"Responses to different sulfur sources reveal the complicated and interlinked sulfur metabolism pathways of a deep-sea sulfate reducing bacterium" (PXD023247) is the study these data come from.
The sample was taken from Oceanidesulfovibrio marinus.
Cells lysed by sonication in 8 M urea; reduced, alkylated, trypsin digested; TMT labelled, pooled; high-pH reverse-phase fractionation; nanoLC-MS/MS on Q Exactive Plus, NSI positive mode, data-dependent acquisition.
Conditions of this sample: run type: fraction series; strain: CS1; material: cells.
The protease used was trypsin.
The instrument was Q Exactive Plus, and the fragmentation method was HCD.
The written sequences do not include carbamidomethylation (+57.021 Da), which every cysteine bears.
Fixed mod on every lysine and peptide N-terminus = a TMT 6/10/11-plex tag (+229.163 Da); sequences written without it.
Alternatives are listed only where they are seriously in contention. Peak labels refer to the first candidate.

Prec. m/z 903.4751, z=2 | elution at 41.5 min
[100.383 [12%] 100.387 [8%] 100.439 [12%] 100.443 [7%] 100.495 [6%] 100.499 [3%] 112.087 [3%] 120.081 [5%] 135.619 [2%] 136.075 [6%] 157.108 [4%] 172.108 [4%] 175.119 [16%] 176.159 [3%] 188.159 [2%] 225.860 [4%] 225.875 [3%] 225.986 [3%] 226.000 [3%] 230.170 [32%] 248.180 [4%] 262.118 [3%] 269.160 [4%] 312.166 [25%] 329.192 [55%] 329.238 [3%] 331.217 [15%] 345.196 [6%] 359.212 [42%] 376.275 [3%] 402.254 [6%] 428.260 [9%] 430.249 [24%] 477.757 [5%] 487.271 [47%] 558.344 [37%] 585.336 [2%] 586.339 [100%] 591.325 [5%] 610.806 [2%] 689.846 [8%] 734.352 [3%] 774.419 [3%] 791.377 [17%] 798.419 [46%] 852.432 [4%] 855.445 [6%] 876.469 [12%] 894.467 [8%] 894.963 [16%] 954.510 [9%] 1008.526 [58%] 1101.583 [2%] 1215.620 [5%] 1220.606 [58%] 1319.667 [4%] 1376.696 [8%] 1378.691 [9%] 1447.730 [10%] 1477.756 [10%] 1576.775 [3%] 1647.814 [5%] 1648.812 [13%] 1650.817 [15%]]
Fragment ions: y_1 +R = 175.119; y_3 +PG = 329.192; y_4 +V = 428.260; y_5 +Y = 591.325; y_7 +FN = 852.432; y_9 +GV = 1008.526; y_11 +PD = 1220.606; y_11++ = 610.806; y_12 +V = 1319.667; y_13 +G = 1376.696; y_14 +A = 1447.730; b_1 +E = 359.212; b_2 +A = 430.249; b_3 +G = 487.271; b_4 +V = 586.339; b_6 +PD = 798.419; b_7 +G = 855.445; b_8 +V = 954.510; b_9 +F = 1101.583; b_10 +N = 1215.620; b_11 +Y = 1378.691; b_12 +V = 1477.756; y_1-H2O = 157.108; y_3-NH3 = 312.166; a_1 = 331.217; a_2 = 402.254; a_4 = 558.344; p-H2O++ = 894.467; p-NH3++ = 894.963; int(FN) = 262.118; immonium R-NH3 = 112.087; immonium F = 120.081; immonium Y = 136.075; whole tag = 230.170
Plausible peptides:
  EAGVPDGVFNYVPGR (confidence 99%)
PTMs: only the fixed ones | Formula: C79[13C]4H125N20[15N]O24 | Calculated mass: 1804.9311 Da | Mass error: +2.5 ppm | Share of listed intensity explained: 80% | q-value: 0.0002 | Protein: L-glutamate gamma-semialdehyde dehydrogenase (pruA, A0A6P1ZER8) | Protein's organism: Oceanidesulfovibrio marinus